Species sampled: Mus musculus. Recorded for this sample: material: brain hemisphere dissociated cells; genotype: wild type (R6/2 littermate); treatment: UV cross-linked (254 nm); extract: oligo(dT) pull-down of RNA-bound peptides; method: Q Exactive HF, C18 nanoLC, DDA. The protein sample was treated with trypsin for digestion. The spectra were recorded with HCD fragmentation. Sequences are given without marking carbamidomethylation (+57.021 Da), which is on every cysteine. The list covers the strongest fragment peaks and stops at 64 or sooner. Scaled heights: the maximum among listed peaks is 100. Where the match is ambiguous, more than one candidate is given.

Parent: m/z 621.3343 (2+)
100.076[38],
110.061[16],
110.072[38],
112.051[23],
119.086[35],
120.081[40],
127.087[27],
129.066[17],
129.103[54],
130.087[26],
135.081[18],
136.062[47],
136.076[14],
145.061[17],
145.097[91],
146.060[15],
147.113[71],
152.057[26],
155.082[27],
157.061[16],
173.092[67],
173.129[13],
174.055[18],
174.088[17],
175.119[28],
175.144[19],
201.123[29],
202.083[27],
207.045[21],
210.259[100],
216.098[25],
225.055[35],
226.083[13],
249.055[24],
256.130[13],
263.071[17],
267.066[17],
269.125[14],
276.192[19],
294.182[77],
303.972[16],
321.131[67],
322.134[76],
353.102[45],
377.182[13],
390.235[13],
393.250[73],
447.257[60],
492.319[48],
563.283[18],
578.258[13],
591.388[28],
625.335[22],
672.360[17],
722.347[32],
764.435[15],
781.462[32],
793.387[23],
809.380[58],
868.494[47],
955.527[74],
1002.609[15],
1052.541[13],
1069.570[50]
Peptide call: ATNSSW[+3.9949]VVVFK
Probability: 90%
Elemental formula: C57H88N14O17
Calculated mass: 1240.6452 Da
Precursor mass error: +7.1 ppm
Share of listed intensity explained: 41%
Cleavages seen: 9 of 10
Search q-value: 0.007
Protein: Clathrin coat assembly protein AP180 (Snap91, Q61548)
Neutral mass: 1240.654 Da
Matched peaks:
100.076[38] ?,
110.061[16] ?,
110.072[38] ?,
112.051[23] ?,
119.086[35] ?,
120.081[40] imm(F),
127.087[27] ?,
129.066[17] ?,
129.103[54] y1-H2O,
130.087[26] y1-NH3,
135.081[18] ?,
136.062[47] ?,
136.076[14] ?,
145.061[17] ?,
145.097[91] a2,
146.060[15] ?,
147.113[71] y1,
152.057[26] ?,
155.082[27] b2-H2O,
157.061[16] ?,
173.092[67] b2,
173.129[13] ?,
174.055[18] ?,
174.088[17] ?,
175.119[28] ?,
175.144[19] ?,
201.123[29] ?,
202.083[27] ?,
207.045[21] ?,
210.259[100] ?,
216.098[25] ?,
225.055[35] ?,
226.083[13] ?,
249.055[24] ?,
256.130[13] ?,
263.071[17] ?,
267.066[17] ?,
269.125[14] b3-H2O,
276.192[19] ?,
294.182[77] y2,
303.972[16] ?,
321.131[67] ?,
322.134[76] ?,
353.102[45] ?,
377.182[13] internal SW[+3.9949]V,
390.235[13] ?,
393.250[73] y3,
447.257[60] ?,
492.319[48] y4,
563.283[18] ?,
578.258[13] ?,
591.388[28] y5,
625.335[22] ?,
672.360[17] ?,
722.347[32] ?,
764.435[15] y6-NH3,
781.462[32] y6,
793.387[23] ?,
809.380[58] ?,
868.494[47] y7,
955.527[74] y8,
1002.609[15] ?,
1052.541[13] y9-NH3,
1069.570[50] y9